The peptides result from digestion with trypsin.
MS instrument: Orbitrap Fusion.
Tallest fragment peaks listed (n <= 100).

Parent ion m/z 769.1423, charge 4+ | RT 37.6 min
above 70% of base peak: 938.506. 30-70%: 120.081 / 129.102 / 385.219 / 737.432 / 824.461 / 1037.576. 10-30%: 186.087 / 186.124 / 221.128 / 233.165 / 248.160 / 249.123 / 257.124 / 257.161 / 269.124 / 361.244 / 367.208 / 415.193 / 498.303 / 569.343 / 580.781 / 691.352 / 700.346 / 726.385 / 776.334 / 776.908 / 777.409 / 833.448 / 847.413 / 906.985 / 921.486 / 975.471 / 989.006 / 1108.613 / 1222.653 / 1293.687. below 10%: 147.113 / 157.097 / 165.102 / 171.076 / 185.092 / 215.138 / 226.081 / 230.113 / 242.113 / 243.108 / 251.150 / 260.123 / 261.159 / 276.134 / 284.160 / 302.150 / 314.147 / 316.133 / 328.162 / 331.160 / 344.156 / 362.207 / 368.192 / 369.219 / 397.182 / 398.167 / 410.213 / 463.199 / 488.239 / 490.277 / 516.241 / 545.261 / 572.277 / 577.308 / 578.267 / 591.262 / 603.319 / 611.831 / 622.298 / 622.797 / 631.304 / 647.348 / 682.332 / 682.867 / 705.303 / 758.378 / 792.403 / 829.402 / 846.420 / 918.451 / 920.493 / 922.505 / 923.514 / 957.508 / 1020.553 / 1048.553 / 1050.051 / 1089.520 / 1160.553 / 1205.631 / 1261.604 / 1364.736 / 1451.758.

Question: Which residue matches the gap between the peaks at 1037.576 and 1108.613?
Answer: The gap comes to 71.037. The residue that fits is alanine (A), residue mass 71.037.

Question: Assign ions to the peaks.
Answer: 147.113 is y_1, 248.160 is y_2, 361.244 is y_3, 498.303 is y_4, 569.343 is y_5, 737.432 is y_7, 369.219 is y_7++, 824.461 is y_8, 938.506 is y_9, 1037.576 is y_10, 1108.613 is y_11, 1222.653 is y_12, 611.831 is y_12++, 1293.687 is y_13, 647.348 is y_13++, 1364.736 is y_14, 682.867 is y_14++, 1451.758 is y_15, 726.385 is y_15++, 776.908 is y_16++, 833.448 is y_17++, 906.985 is y_18++, 957.508 is y_19++, 1050.051 is y_21++, 257.161 is b_3, 385.219 is b_4, 700.346 is b_7, 847.413 is b_8, 975.471 is b_9, 488.239 is b_9++, 1089.520 is b_10, 545.261 is b_10++, 1160.553 is b_11, 580.781 is b_11++, 1261.604 is b_12, 631.304 is b_12++, 129.102 is y_1-H2O, 920.493 is y_9-H2O, 921.486 is y_9-NH3, 1020.553 is y_10-NH3, 1205.631 is y_12-NH3, 603.319 is y_12-NH3++, 120.081 is b_3-H2O++, 367.208 is b_4-H2O, 368.192 is b_4-NH3, 682.332 is b_7-H2O, 829.402 is b_8-H2O, 622.298 is b_12-H2O++, 622.797 is b_12-NH3++, 846.420 is b_16-H2O++, 157.097 is internal PS-CO, 185.092 is internal PS, 186.087 is internal NA, 186.124 is internal GK, 215.138 is internal LT, 221.128 is internal TF-CO, 230.113 is internal SAA, 233.165 is internal FL-CO, 242.113 is internal TSA-H2O, 243.108 is internal QN, 249.123 is internal TF, 251.150 is internal HL, 257.124 is internal AAN, 260.123 is internal TSA, 261.159 is internal FL, 276.134 is internal FQ, 314.147 is internal QNA, 316.133 is internal PSM, 328.162 is internal AANA, 331.160 is internal TSAA, 344.156 is internal SAAN, 362.207 is internal TFL, 415.193 is internal QNAT, 463.199 is internal PSMF, 490.277 is internal PAAHL, 591.262 is internal PSMFQ, 705.303 is internal PSMFQN, 777.409 is y_16++ isotope

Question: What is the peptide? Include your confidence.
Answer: AGKQPSMFQNATFLTSAANAVNSPAAHLTK
Reliability: 99%

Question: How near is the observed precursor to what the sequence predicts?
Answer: The mass error is -1.6 ppm, as the calculated m/z is 769.1436.

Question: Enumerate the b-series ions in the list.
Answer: b3, b4, b7, b8, b9, b10, b11 and b12.

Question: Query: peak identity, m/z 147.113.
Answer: m/z: 147.113 | Ion: y_1 | Description: the last residue (K), charge 1+

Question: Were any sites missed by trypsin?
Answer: missed=1; after K3.